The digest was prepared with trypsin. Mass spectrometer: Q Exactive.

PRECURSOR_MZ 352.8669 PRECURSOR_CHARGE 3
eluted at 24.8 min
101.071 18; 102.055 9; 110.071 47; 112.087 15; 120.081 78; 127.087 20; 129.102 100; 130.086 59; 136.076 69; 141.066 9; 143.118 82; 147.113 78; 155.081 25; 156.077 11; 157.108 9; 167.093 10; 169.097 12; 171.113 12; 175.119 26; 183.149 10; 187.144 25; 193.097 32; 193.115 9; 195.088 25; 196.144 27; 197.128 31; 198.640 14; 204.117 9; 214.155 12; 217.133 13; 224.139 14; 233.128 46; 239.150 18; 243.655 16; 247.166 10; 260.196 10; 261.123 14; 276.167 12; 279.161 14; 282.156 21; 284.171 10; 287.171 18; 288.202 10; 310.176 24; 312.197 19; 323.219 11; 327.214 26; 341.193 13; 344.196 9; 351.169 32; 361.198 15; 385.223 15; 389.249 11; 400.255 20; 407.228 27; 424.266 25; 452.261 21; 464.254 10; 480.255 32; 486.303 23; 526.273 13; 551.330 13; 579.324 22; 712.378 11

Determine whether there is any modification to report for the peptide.
None.

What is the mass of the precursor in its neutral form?
Subtract 1.00728 from the m/z and multiply the result by 3: 1055.579 Da.

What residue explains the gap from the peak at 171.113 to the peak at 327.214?
Gap 156.101: arginine (R), residue mass 156.101.

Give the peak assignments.
- 147.113: y1+
- 310.176: y2+
- 407.228: y3+
- 204.117: y3++
- 171.113: b2+
- 327.214: b3+
- 424.266: b4+
- 129.102: y1-H2O+
- 130.086: y1-NH3+
- 143.118: a2+
- 480.255: int. RPPE
- 102.055: imm E
- 112.087: imm R-NH3
- 136.076: imm Y

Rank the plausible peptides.
  AVRPPEPYK - very high, 99%

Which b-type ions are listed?
b2, b3 and b4.